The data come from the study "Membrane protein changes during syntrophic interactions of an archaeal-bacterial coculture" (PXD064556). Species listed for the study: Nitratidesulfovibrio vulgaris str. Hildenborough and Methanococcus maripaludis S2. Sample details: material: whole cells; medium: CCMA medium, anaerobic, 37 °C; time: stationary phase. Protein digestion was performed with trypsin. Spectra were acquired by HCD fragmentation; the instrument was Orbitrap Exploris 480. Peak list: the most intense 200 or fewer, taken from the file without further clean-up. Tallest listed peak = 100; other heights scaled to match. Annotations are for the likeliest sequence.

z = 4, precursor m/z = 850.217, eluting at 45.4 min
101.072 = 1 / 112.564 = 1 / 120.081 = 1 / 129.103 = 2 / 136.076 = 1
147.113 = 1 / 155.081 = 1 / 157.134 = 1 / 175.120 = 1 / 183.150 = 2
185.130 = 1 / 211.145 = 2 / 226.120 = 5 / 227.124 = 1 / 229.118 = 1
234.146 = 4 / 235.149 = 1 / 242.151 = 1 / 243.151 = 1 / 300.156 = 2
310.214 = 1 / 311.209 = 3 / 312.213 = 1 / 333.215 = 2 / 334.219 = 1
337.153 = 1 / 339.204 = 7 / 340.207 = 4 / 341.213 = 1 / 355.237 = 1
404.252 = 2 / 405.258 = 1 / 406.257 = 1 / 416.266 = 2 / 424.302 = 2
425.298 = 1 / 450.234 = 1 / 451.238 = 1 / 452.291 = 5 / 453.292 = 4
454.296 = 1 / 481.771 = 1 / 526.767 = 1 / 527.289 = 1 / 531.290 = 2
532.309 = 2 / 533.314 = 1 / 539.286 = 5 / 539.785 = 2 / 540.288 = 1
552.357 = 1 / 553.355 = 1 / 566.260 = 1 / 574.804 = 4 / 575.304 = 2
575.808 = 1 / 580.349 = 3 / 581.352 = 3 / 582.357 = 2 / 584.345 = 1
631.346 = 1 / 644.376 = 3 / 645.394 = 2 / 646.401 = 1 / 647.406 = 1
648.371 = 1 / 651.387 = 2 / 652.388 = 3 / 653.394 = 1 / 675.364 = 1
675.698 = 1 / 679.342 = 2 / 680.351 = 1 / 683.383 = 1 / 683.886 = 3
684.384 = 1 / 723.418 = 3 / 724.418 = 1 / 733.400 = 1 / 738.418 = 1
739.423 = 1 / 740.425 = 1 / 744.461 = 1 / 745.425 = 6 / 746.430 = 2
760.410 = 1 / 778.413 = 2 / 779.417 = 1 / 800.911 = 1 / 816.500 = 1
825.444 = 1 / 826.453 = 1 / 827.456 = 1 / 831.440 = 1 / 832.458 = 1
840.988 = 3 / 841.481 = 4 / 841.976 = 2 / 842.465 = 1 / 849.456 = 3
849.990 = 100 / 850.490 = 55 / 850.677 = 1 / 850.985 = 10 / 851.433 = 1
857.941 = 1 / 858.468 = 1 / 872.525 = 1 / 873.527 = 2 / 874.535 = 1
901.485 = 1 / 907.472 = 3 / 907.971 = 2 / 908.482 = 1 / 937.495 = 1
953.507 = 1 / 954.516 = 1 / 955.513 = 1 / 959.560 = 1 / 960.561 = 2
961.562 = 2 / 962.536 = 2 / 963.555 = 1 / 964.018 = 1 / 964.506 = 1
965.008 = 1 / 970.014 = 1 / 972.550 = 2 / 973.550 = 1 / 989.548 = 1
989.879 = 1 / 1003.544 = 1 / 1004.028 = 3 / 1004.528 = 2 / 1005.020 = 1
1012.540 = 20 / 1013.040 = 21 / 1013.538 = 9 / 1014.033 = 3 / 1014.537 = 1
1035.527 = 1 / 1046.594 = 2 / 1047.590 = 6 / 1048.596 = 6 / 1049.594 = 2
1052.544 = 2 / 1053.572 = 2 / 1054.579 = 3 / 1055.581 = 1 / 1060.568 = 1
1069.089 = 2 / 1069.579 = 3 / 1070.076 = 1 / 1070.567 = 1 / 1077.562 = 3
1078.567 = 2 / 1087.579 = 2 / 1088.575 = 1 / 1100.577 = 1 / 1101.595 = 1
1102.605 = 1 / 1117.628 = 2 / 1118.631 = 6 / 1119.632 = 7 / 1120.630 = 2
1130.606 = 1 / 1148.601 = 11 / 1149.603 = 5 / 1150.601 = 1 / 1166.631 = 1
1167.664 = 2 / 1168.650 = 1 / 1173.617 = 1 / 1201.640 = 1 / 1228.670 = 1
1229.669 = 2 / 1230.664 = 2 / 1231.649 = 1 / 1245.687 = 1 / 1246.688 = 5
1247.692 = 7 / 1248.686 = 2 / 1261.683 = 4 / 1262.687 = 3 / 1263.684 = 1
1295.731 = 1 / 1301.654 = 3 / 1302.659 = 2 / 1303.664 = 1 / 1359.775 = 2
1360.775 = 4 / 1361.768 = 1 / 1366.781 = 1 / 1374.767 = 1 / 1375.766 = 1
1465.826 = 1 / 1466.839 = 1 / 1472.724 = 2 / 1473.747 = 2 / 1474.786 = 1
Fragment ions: 175.120 is y1 | 1012.540 is y17++ | 675.364 is y17+++ | 1069.089 is y18++ | 1247.692 is y21++ | 1360.775 is y23++ | 1035.527 is b9 | 1148.601 is b10 | 1261.683 is b11 | 1374.767 is b12 | 953.507 is y16-NH3++ | 1003.544 is y17-H2O++ | 1004.028 is y17-NH3++ | 1060.568 is y18-NH3++ | 1295.731 is y22-NH3++ | 1130.606 is b10-H2O | 101.072 is immonium Q | 120.081 is immonium F | 675.698 is y17+++ isotope | 1004.528 is y17-NH3++ isotope | 1013.040 is y17++ isotope | 1013.538 is y17++ 2nd isotope | 1014.033 is y17++ 3rd isotope | 1149.603 is b10 isotope | 1150.601 is b10 2nd isotope | 1262.687 is b11 isotope | 1263.684 is b11 2nd isotope | 1375.766 is b12 isotope
Best hit: SEISFNLIMIILTVQTM(ox)TEKM(ox)KEIAARVR - 0.90
Chemical formula: C148H257N39O45S3; Bond coverage: 7 of 28; Protein: Cupin domain protein (MMJJ_15700, A0A2L1CC40); Precursor neutral mass: 3396.839 Da